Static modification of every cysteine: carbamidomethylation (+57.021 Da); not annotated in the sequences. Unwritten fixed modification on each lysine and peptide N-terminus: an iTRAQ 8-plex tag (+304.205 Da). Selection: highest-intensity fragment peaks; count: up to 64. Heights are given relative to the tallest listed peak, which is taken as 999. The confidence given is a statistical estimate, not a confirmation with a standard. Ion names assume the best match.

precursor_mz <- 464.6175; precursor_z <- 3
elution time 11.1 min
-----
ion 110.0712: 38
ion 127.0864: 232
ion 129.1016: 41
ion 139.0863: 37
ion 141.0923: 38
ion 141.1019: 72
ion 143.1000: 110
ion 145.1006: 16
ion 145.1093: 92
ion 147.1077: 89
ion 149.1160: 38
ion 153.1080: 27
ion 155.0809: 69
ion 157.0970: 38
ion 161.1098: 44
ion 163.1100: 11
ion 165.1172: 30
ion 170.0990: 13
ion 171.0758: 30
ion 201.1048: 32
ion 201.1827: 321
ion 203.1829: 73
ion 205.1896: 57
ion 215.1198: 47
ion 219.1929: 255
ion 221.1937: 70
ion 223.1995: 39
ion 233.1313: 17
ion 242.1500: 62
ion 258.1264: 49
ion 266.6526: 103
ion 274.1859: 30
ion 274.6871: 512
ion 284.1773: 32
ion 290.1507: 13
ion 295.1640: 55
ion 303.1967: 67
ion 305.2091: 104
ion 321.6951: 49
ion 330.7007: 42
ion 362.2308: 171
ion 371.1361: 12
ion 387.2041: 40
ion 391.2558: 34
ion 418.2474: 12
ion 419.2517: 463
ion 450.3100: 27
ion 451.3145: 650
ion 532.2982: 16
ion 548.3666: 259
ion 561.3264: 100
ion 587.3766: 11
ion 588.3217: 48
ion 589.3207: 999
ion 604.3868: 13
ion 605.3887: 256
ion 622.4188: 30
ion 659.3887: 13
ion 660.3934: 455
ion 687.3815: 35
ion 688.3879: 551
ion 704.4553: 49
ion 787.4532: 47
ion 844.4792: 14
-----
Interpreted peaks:
  451.3145 y1 +K
  548.3666 y2 +P
  274.6871 y2++
  605.3887 y3 +G
  303.1967 y3++
  704.4553 y4 +V
  362.2308 b1 +G
  419.2517 b2 +G
  532.2982 b3 +P[Oxidation]
  589.3207 b4 +G
  688.3879 b5 +V
  787.4532 b6 +V
  844.4792 b7 +G
  587.3766 y3-H2O
  391.2558 a2
  561.3264 a4
  660.3934 a5
  127.0864 internal-GP-CO
  129.1016 internal-GV-CO
  155.0809 internal-GP
  157.0970 internal-GV
  171.0758 internal-GP[Oxidation]
  305.2091 intact tag
Matches: {"GGP[Oxidation]GVVGPK": "strong"}
Modified residues: oxidation on P3; Error: -6.2 ppm; Backbone bonds with an ion: 8 of 8; Protein match: Collagen type I alpha 1 (COLlA1, E2GK07); Protein's organism: Ctenopharyngodon idella

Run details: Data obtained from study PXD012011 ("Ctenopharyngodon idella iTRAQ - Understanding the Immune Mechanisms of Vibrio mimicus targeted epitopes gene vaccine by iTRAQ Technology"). In terms of species, the sample is from Ctenopharyngodon idella. Protein cleavage by trypsin. Instrument used: Q Exactive.